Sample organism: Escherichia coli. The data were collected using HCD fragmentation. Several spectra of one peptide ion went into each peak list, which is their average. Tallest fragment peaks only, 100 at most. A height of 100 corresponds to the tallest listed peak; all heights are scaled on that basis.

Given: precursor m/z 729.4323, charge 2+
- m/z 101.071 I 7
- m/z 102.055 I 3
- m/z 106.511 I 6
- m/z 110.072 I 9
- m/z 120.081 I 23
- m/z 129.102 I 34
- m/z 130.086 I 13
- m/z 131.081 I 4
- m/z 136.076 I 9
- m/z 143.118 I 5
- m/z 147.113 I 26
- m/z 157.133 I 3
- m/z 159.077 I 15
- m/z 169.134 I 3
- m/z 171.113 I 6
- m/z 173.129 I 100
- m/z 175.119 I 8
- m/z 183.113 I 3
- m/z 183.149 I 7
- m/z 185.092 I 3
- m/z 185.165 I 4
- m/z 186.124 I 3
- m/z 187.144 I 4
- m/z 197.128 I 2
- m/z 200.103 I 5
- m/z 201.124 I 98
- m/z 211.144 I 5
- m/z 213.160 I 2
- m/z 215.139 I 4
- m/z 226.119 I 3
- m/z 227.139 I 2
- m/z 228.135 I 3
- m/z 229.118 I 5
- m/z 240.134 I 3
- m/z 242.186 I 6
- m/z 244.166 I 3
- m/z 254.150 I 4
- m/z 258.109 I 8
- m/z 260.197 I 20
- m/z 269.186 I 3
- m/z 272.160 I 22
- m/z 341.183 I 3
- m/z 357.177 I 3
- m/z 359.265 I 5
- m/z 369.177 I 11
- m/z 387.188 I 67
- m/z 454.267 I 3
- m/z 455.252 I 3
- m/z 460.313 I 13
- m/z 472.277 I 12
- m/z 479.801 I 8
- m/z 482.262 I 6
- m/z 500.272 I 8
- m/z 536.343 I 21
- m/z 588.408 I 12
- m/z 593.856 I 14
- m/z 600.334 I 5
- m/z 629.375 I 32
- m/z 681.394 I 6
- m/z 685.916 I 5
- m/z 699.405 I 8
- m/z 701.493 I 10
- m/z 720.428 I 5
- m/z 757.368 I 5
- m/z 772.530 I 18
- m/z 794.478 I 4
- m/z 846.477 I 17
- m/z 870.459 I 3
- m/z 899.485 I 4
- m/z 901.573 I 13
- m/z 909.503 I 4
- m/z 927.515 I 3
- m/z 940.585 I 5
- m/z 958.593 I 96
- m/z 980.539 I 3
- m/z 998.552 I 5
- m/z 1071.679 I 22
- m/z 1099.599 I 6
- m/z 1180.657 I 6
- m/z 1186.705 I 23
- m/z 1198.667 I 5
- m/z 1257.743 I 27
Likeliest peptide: SLADIGEALKTVLK
Posterior probability: 0.99
Alternative assignments: nothing close
Modifications: none; Molecular formula: C65H116N16O21; Calculated mass: 1456.8501 Da; Backbone bonds with an ion: 13 of 13; From protein: Succinate--CoA ligase [ADP-forming] subunit alpha (sucD, P0AGE9); Residues: 276-289
What each peak is: 173.129 = a2; 201.124 = b2; 958.593 = y9; 387.188 = b4; 129.102 = y1-H2O; 629.375 = y12²⁺; 1257.743 = y12; 147.113 = y1; 1186.705 = y11; 1071.679 = y10; 272.160 = b3; 536.343 = y10²⁺; 260.197 = y2; 772.530 = y7; 593.856 = y11²⁺; 460.313 = y4; 130.086 = y1-NH3; 901.573 = y8; 588.408 = y5; 472.277 = a5; 369.177 = b4-H2O; 701.493 = y6; 479.801 = y9²⁺; 258.109 = int. GEA; 500.272 = b5; 242.186 = y2-H2O; 482.262 = b5-H2O; 1099.599 = b11; 1180.657 = b12-H2O; 171.113 = int. IG; 1198.667 = b12; 998.552 = b10; 940.585 = y9-H2O; 685.916 = y13²⁺; 143.118 = int. IG-CO; 229.118 = int. DI; 757.368 = b8; 359.265 = y3; 720.428 = precursor-H2O²⁺; 254.150 = b3-H2O; 185.165 = int. VL-CO; 980.539 = b10-H2O; 244.166 = a3; 870.459 = b9; 102.055 = imm. E; 183.113 = b2-H2O; 357.177 = int. ADIG; 213.160 = int. VL